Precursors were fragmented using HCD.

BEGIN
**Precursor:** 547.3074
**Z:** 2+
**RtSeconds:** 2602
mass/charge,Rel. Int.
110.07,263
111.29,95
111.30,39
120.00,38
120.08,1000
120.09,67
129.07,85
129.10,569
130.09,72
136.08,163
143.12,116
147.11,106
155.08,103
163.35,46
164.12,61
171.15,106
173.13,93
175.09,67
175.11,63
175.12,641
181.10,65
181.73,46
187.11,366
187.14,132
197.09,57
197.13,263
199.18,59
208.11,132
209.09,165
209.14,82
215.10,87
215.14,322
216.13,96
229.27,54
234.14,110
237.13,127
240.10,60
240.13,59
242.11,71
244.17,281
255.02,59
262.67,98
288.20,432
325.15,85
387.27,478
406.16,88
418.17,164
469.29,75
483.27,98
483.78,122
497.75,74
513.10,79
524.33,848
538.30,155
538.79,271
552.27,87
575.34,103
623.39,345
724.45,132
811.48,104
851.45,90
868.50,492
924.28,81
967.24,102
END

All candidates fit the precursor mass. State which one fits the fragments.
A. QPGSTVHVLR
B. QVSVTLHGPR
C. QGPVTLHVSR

Best fit: A
The matched b and y ions number 9 for A, 2 for B and 3 for C.

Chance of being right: 0.99
Fragment matches: 110.07 imm H | 155.08 PG internal | 175.12 y1 | 208.11 b2-H2O | 209.09 b2-NH3 | 209.14 VH-CO internal | 237.13 VH internal | 242.11 PGS internal | 288.20 y2 | 387.27 y3 | 483.27 y9²⁺ | 524.33 y4 | 538.30 parent-H2O²⁺ | 538.79 parent-NH3²⁺ | 623.39 y5 | 724.45 y6 | 811.48 y7 | 868.50 y8